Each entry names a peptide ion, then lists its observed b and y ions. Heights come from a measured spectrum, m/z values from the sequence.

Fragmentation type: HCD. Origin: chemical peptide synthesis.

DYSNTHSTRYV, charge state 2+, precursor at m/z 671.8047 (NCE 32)
279.098	400	b2
281.150	80	y2
366.130	160	b3
381.698	220	y6++
432.222	110	y7++
437.251	90	y3
489.244	120	y8++
531.734	160	b9++
532.760	490	y9++
538.298	200	y4
581.220	90	b5
613.265	100	b10++
614.291	220	y10++
625.330	959	y5
718.279	80	b6
762.389	999	y6
863.437	490	y7
977.480	370	y8
1064.512	549	y9

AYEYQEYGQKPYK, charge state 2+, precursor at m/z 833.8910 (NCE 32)
147.113	140	y1
235.108	999	b2
310.176	160	y2
364.150	609	b3
407.229	779	y3
527.214	90	b4
535.324	270	y4
570.788	50	y9++
652.320	210	y10++
655.272	30	b5
663.382	50	y5
716.841	130	y11++
720.404	450	y6
784.315	80	b6
798.372	90	y12++
883.467	549	y7
947.378	20	b7
1004.400	10	b8
1012.510	529	y8
1140.568	280	y9
1303.632	330	y10
1357.606	20	b11
1432.674	190	y11

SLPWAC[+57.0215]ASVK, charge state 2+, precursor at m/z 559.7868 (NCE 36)
147.113	190	y1
201.123	130	b2
246.181	60	y2
333.213	100	y3
404.250	100	y4
411.202	30	y7++
459.729	539	y8++
564.281	240	y5
635.318	999	y6
821.397	759	y7
918.450	330	y8

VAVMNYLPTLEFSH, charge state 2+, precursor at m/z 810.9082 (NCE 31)
156.077	220	y1
171.113	380	b2
243.109	100	y2
270.181	370	b3
390.177	140	y3
401.222	30	b4
415.706	20	y7++
515.265	40	b5
519.220	120	y4
632.304	70	y5
676.321	40	y11++
678.328	70	b6
733.352	50	y6
791.412	10	b7
830.404	999	y7
943.488	300	y8
1106.552	120	y9
1220.595	170	y10
1351.635	110	y11
1450.703	20	y12

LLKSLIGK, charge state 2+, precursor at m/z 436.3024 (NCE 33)
147.113	240	y1
204.134	410	y2
227.175	120	b2
317.218	210	y3
323.218	130	y6++
355.270	20	b3
379.760	160	y7++
430.302	100	y4
442.302	210	b4
517.334	539	y5
555.386	110	b5
645.429	999	y6
668.471	30	b6
725.492	10	b7
758.513	340	y7

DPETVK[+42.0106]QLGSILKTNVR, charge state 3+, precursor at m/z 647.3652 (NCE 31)
175.119	50	y1
213.087	350	b2
342.130	290	b3
443.177	150	b4
465.790	30	y8++
489.278	310	y4
494.301	140	y9++
550.843	230	y10++
614.872	220	y11++
617.373	270	y5
699.925	999	y12++
712.351	50	b6
730.457	320	y6
749.459	519	y13++
799.983	629	y14++
843.541	100	y7
864.504	310	y15++
930.573	140	y8
987.595	440	y9
1100.679	240	y10
1228.737	160	y11

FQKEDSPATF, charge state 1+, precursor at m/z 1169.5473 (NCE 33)
276.134	659	b2
435.224	270	y4
522.256	170	y5
533.272	619	b4
648.299	450	b5
735.331	999	b6
894.420	549	y8
903.421	290	b8
1004.468	360	b9